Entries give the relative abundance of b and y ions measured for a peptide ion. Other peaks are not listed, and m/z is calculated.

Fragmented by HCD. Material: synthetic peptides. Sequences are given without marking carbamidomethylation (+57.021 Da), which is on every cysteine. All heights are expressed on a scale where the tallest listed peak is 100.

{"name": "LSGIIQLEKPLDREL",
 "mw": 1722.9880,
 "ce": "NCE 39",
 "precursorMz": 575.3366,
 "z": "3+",
 "peaks": [[132.102,1,"y1"],[201.123,17,"b2"],[258.145,48,"b3"],[371.229,11,"b4"],[371.708,3,"y6++"],[417.246,36,"y3"],[435.756,4,"y7++"],[500.277,3,"y8++"],[532.273,7,"y4"],[556.819,3,"y9++"],[620.848,7,"y10++"],[645.357,6,"y5"],[677.390,10,"y11++"],[742.409,100,"y6"],[762.443,3,"y13++"],[805.959,4,"y14++"],[870.504,38,"y7"],[999.547,41,"y8"],[1112.631,38,"y9"],[1240.690,24,"y10"],[1353.774,8,"y11"]]}

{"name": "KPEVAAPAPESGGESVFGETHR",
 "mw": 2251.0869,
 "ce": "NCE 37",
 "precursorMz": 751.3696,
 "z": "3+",
 "peaks": [[175.119,26,"y1"],[226.155,9,"b2"],[300.148,3,"y5++"],[312.178,9,"y2"],[347.200,5,"b7++"],[355.198,4,"b3"],[373.683,7,"y6++"],[382.719,2,"b8++"],[413.226,21,"y3"],[423.217,2,"y7++"],[431.245,4,"b9++"],[454.266,8,"b4"],[466.733,2,"y8++"],[525.303,13,"b5"],[539.282,2,"b11++"],[542.268,8,"y4"],[596.340,61,"b6"],[599.290,58,"y5"],[631.792,3,"y12++"],[693.393,6,"b7"],[696.313,2,"y13++"],[744.839,16,"y14++"],[746.358,87,"y6"],[764.430,100,"b8"],[780.358,2,"y15++"],[828.884,4,"y16++"],[845.426,25,"y7"],[932.458,50,"y8"],[990.525,10,"b10"],[1061.501,11,"y9"],[1062.503,4,"y21++"],[1077.557,4,"b11"],[1118.522,15,"y10"],[1134.579,2,"b12"],[1175.544,20,"y11"],[1191.600,3,"b13"],[1262.576,33,"y12"],[1391.619,11,"y13"],[1407.675,3,"b15"],[1488.671,8,"y14"],[1656.761,3,"y16"]]}

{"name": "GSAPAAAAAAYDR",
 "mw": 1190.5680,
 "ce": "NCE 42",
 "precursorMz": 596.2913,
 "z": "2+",
 "peaks": [[145.061,6,"b2"],[175.119,100,"y1"],[216.098,5,"b3"],[290.146,6,"y2"],[313.151,9,"b4"],[384.188,5,"b5"],[453.209,7,"y3"],[488.746,4,"y10++"],[524.246,22,"y4"],[595.283,44,"y5"],[666.321,61,"y6"],[737.358,69,"y7"],[808.395,87,"y8"],[879.432,74,"y9"],[976.485,36,"y10"]]}

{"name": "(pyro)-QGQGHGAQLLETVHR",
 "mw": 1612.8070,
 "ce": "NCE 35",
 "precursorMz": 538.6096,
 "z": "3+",
 "peaks": [[156.593,3,"y2++"],[169.061,1,"b2"],[175.119,22,"y1"],[206.127,1,"y3++"],[256.651,5,"y4++"],[274.614,1,"b6++"],[297.119,5,"b3"],[310.133,5,"b7++"],[312.178,21,"y2"],[321.172,3,"y5++"],[374.162,10,"b8++"],[377.714,6,"y6++"],[411.246,17,"y3"],[430.704,7,"b9++"],[434.256,1,"y7++"],[491.200,12,"b5"],[512.294,60,"y4"],[548.221,14,"b6"],[619.258,35,"b7"],[630.844,1,"y11++"],[641.337,100,"y5"],[659.355,1,"y12++"],[720.355,3,"b14++"],[747.317,92,"b8"],[754.421,42,"y6"],[860.401,51,"b9"],[867.505,9,"y7"],[973.485,6,"b10"],[1102.528,2,"b11"]]}

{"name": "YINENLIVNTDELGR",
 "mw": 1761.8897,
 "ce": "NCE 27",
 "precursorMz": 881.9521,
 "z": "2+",
 "peaks": [[175.119,2,"y1"],[232.140,11,"y2"],[277.155,16,"b2"],[345.224,7,"y3"],[391.198,18,"b3"],[474.267,8,"y4"],[520.240,11,"b4"],[589.294,10,"y5"],[634.283,14,"b5"],[690.342,13,"y6"],[743.878,4,"y13++"],[747.367,27,"b6"],[804.385,61,"y7"],[860.451,9,"b7"],[903.453,100,"y8"],[959.520,4,"b8"],[1016.537,71,"y9"],[1129.621,21,"y10"],[1243.664,21,"y11"],[1372.707,9,"y12"],[1486.750,16,"y13"]]}

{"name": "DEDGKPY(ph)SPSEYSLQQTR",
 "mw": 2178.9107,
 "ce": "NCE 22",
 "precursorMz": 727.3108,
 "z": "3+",
 "peaks": [[175.119,8,"y1"],[245.077,11,"b2"],[266.646,3,"y4++"],[276.167,18,"y2"],[323.188,7,"y5++"],[360.104,5,"b3"],[366.704,9,"y6++"],[404.225,31,"y3"],[417.125,3,"b4"],[448.235,37,"y7++"],[486.671,2,"b8++"],[512.757,11,"y8++"],[532.284,75,"y4"],[535.197,5,"b9++"],[545.220,10,"b5"],[578.713,16,"b10++"],[604.799,28,"y10++"],[643.235,48,"b11++"],[645.368,47,"y5"],[648.315,4,"y11++"],[724.766,40,"b12++"],[732.400,100,"y6"],[768.282,36,"b13++"],[818.356,11,"y13++"],[824.824,7,"b14++"],[885.303,5,"b7"],[888.854,11,"b15++"],[895.463,50,"y7"],[910.914,6,"y15++"],[952.883,10,"b16++"],[968.428,23,"y16++"],[972.335,30,"b8"],[1003.407,6,"b17++"],[1024.506,15,"y8"],[1111.538,6,"y9"],[1156.419,11,"b10"],[1285.462,32,"b11"],[1448.525,4,"b12"],[1648.641,2,"b14"]]}

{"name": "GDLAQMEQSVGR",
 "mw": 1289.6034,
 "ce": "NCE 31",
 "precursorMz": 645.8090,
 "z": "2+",
 "peaks": [[173.056,3,"b2"],[175.119,7,"y1"],[232.140,26,"y2"],[286.140,56,"b3"],[331.209,8,"y3"],[357.177,21,"b4"],[418.241,24,"y4"],[467.724,3,"y8++"],[485.235,6,"b5"],[503.243,1,"y9++"],[546.299,29,"y5"],[616.276,3,"b6"],[675.342,57,"y6"],[745.319,1,"b7"],[806.383,100,"y7"],[934.441,69,"y8"],[1005.478,39,"y9"],[1118.562,2,"y10"]]}

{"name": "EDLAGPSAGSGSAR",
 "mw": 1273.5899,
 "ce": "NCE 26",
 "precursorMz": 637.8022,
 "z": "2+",
 "peaks": [[175.119,2,"y1"],[245.077,29,"b2"],[358.161,32,"b3"],[390.210,4,"y4"],[395.196,24,"y9++"],[423.707,17,"y10++"],[429.198,11,"b4"],[459.225,9,"y11++"],[477.242,5,"y5"],[486.219,7,"b5"],[515.767,8,"y12++"],[534.263,30,"y6"],[605.300,11,"y7"],[692.332,7,"y8"],[741.341,2,"b8"],[789.385,64,"y9"],[846.406,100,"y10"],[917.444,38,"y11"],[1030.528,2,"y12"]]}

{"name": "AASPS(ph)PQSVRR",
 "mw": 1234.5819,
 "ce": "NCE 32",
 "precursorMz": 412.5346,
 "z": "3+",
 "peaks": [[143.081,38,"b2"],[175.119,25,"y1"],[230.114,7,"b3"],[323.193,3,"y5++"],[371.720,100,"y6++"],[517.320,4,"y4"],[645.379,3,"y5"],[742.432,12,"y6"]]}

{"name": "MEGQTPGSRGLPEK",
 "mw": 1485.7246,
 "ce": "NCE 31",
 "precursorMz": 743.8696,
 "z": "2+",
 "peaks": [[147.113,12,"y1"],[261.090,25,"b2"],[276.155,4,"y2"],[318.112,7,"b3"],[373.208,52,"y3"],[446.170,9,"b4"],[470.764,11,"y9++"],[521.288,5,"y10++"],[543.314,2,"y5"],[547.218,12,"b5"],[557.769,2,"b11++"],[585.317,2,"y11++"],[613.828,29,"y12++"],[670.817,2,"b13++"],[678.349,11,"y13++"],[843.468,5,"y8"],[940.521,100,"y9"],[944.425,2,"b9"],[1001.447,2,"b10"],[1041.569,27,"y10"],[1114.531,36,"b11"],[1169.627,2,"y11"],[1226.649,14,"y12"],[1340.626,7,"b13"]]}